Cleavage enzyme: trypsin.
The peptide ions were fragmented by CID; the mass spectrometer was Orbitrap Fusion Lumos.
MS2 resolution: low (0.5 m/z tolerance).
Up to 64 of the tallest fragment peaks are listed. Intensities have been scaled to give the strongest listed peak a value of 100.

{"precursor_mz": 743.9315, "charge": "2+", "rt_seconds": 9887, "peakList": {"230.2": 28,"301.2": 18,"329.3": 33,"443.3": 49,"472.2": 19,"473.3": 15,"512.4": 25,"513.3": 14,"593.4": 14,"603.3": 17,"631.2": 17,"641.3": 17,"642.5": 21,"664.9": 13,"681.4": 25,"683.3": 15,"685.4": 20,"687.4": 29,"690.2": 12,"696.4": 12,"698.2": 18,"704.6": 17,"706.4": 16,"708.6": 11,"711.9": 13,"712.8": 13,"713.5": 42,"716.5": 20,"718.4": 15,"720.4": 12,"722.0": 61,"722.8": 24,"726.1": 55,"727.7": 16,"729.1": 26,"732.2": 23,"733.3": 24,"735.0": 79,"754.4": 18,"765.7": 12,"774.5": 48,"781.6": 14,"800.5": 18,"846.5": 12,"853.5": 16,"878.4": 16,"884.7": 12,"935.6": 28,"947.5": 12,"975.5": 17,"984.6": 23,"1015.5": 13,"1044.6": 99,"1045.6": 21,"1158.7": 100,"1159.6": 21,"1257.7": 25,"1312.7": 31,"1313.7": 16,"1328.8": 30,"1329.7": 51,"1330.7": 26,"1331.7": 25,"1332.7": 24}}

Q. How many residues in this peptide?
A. Residues: 12.

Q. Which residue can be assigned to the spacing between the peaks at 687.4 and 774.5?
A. Gap of 87.1 observed, consistent with residue mass 87.0 for serine (S).

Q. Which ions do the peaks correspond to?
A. y7 713.5, y8 +S 800.5, y9 +F 947.5, y10 +P 1044.6, y11 +N 1158.7, b1 +(+229.16)-V 329.3, b2 +N 443.3, b4 +PF 687.4, b5 +S 774.5, b7 +PL 984.6, b11 1312.7, b6-H2O 853.5, a1 301.2, a3 512.4, parent-H2O++ 735.0, y10 isotope 1045.6, y11 isotope 1159.6, b11 isotope 1313.7

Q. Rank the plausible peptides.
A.
  (+229.16)-VNPFSPLGTGIR (0.99)

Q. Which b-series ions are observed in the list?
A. b1, b2, b4, b5, b7 and b11.